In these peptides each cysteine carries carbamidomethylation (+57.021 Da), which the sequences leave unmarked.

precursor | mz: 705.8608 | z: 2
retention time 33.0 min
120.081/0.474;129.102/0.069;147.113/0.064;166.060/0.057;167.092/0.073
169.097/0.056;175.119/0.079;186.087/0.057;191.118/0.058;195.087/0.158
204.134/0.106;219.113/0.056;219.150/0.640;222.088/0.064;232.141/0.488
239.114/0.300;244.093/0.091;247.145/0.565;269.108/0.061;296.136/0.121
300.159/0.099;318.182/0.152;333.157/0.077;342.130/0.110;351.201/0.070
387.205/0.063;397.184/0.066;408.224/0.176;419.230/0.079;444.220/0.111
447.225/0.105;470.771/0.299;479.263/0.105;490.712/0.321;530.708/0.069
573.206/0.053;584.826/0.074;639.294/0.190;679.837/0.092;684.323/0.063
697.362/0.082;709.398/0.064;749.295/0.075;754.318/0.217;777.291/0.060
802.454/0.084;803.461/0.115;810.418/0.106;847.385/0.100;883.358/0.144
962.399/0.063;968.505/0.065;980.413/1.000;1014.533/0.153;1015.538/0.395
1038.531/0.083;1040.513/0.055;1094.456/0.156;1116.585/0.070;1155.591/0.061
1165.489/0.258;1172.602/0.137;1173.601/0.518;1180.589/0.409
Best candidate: THGTPDLVQWTR
P(correct): 0.90
Runners-up: n/a
Mods: none | Molecular formula: C62H95N19O19 | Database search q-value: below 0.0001 | Source protein: Sterol O-acyltransferase 2 (Soat2, O88908) | Taxon: Mus musculus | Neutral mass: 1409.707 Da | Residues whose order the peaks leave open: T1-H2, P5-D6, L7-T11
Peak annotations: 239.114 [b2], 1014.533 [y8], 1172.602 [y10], 296.136 [b3], 802.454 [y6], 175.119 [y1], 397.184 [b4], 1155.591 [y10-NH3]
Likely interfering peptide: VFANPEDCAGFGK (2+), giving 147.113 [y1], 204.134 [y2], 247.145 [b2], 318.182 [b3], 351.201 [y3], 408.224 [y4], 479.263 [y5], 639.294 [y6], 754.318 [y7], 883.358 [y8], 980.413 [y9], 1094.456 [y10], 1165.489 [y11]

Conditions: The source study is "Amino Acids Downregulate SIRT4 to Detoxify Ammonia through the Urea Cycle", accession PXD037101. The sample comes from Mus musculus. Sample conditions: material: liver; extract: carbamyl-lysine peptide immunoenrichment. Protein cleavage by trypsin. Instrument: Orbitrap Fusion Lumos, HCD.